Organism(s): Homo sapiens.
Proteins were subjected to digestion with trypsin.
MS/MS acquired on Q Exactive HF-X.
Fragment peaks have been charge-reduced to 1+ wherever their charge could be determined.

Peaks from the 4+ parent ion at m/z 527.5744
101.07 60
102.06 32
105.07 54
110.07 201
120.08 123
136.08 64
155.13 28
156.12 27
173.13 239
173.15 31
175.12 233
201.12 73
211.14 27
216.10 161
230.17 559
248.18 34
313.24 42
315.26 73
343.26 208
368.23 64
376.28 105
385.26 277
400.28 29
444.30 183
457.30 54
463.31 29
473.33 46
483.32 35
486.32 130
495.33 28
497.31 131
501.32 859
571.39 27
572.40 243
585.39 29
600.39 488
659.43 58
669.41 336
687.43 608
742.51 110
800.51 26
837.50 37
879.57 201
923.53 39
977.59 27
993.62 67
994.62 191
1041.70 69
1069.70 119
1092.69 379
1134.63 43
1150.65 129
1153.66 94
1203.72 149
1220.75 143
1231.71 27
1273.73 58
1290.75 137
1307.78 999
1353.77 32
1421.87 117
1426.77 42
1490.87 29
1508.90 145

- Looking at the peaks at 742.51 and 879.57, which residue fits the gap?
  The observed gap, 137.06, agrees with the residue mass of histidine (H), 137.06.

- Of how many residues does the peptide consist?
  It contains 15 residues.

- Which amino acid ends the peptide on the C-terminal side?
  Arginine (R).

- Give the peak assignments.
  101.07 -> Q immonium; 110.07 -> H immonium; 173.13 -> internal SI-CO; 175.12 -> y1; 201.12 -> internal SI; 211.14 -> internal PL; 216.10 -> internal SQ; 230.17 -> whole tag; 315.26 -> a1; 343.26 -> b1; 368.23 -> y3-NH3; 385.26 -> y3; 444.30 -> b2; 473.33 -> a3; 483.32 -> b3-H2O; 495.33 -> internal HK(+229.16); 497.31 -> y6++; 501.32 -> b3; 572.40 -> a4; 600.39 -> b4; 659.43 -> a5; 669.41 -> b5-H2O; 687.43 -> b5; 742.51 -> y4; 800.51 -> b6; 879.57 -> y5; 993.62 -> y6; 1092.69 -> y7; 1203.72 -> y8-NH3; 1220.75 -> y8; 1290.75 -> y9-NH3; 1307.78 -> y9; 1490.87 -> y11-NH3

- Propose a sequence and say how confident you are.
  - (+229.16)-LTGVSISQVNHK(+229.16)PLR, secure

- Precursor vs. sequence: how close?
  Since the calculated m/z is 527.5743, the error works out to +0.3 ppm.